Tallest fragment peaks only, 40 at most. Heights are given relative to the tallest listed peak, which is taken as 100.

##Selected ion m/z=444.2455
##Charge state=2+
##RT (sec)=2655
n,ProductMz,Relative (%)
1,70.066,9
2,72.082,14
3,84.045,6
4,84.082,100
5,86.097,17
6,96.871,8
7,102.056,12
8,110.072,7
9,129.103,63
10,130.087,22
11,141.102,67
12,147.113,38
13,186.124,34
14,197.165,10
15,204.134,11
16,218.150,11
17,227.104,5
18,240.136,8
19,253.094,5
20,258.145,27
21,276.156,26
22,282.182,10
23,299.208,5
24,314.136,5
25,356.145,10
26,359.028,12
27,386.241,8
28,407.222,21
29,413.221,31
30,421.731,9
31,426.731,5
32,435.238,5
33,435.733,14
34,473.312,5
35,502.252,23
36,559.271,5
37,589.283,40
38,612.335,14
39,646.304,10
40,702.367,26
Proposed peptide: K[+57.0215]LSPEEK
Confidence in the match: 0.60
Lower-ranked matches: [+57.0215]-KLSPEEK, 0.30
Protein match: 5'-3' exoribonuclease 1 (XRN1, P22147) | Organism: Saccharomyces cerevisiae | Precursor neutral mass: 886.476 Da
Peak annotations, assuming the first:
imm. P 70.066
imm. E-18 84.045
imm. K-17 84.082
imm. L/I 86.097
imm. E 102.056
y1-18 129.103
y1-17 130.087
y1 147.113
y2-18 258.145
y2 276.156
b2-17 282.182
b2 299.208
int(SPE) 314.136
int(PEE) 356.145
b3 386.241
parent-18^2 435.238
parent-17^2 435.733
y4 502.252
y5 589.283
b5 612.335
y6 702.367

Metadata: Species of origin: Saccharomyces cerevisiae. Conditions of this sample: treatment: anti-FLAG pull-down (bait Xrn1-FLAG); extract: SDS-PAGE in-gel tryptic digest. Digestion was done with trypsin. Peptides were fragmented with HCD and the spectra were recorded on Q Exactive.